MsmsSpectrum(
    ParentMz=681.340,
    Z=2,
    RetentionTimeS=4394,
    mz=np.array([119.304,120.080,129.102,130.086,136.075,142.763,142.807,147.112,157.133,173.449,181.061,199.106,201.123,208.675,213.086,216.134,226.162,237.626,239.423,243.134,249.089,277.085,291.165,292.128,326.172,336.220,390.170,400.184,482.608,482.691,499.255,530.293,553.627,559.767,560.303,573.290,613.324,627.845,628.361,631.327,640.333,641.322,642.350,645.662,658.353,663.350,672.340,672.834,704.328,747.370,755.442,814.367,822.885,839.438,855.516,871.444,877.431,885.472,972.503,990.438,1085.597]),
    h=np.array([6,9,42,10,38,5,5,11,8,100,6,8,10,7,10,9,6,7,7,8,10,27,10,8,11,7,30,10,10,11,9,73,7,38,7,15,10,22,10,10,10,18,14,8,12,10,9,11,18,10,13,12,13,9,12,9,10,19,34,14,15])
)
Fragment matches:
y6 530.293
y1-H2O 129.102
y10 972.503
b3 390.170
b2 277.085
y9 885.472
y7-NH3 641.322
b6 704.328
y11 1085.597
b7-H2O 814.367
y7 658.353
parent-NH3²⁺ 672.834
b3-CH4SO 326.172
y1 147.112
b2-CH4SO 213.086
y7-H2O 640.333
a2 249.089
y1-NH3 130.086
y3 291.165
y2-H2O 216.134
parent-H2O²⁺ 672.340
Candidate: M[Oxidation]ELSNLQPAAGSK
Assignment confidence: 99%
Theoretical neutral mass: 1360.6657 Da
Cleavages seen: 7 of 12
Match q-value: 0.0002
Neutral mass: 1360.665 Da
Order not shown by the fragments: M1-E2, N5-L6, P8-A10, G11-S12

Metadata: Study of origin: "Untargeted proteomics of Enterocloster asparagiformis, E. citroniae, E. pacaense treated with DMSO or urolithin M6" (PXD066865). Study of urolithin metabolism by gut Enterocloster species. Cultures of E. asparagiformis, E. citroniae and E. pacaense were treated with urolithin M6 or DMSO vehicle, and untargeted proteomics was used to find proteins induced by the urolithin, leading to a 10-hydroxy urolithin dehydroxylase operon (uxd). Sample conditions: material: cell lysate; treatment: vehicle (DMSO); time: 4 h. The protease used was trypsin. The instrument was Orbitrap Fusion.